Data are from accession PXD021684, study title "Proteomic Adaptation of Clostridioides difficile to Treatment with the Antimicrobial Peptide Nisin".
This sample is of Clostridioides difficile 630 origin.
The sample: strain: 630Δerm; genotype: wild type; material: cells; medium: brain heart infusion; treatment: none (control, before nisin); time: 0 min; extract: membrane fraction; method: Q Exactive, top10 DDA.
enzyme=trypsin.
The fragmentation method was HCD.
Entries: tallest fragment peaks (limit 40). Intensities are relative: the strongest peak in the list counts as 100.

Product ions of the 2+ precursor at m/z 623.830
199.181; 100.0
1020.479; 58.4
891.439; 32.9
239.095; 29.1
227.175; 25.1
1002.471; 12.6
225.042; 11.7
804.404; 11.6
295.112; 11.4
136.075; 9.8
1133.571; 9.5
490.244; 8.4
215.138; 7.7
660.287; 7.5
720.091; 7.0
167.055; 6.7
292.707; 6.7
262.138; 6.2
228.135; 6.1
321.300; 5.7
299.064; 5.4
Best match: IIESSLNEVDK [99%]
Molecular formula: C53H91N13O21 | Share of listed intensity explained: 71% | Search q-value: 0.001 | Protein match: ABC-type transport system, methionine-specific permease (metI, Q18C10) | Position in protein: 110-120 | Precursor neutral mass: 1245.645 Da | Stretches of unproven order: S5-N7, E8-V9, D10-K11
What each peak is:
a2 199.18
b2 227.18
internal-LN 228.14
y2 262.14
y4 490.24
y7 804.40
y8 891.44
y9-H2O 1002.47
y9 1020.48
y10 1133.57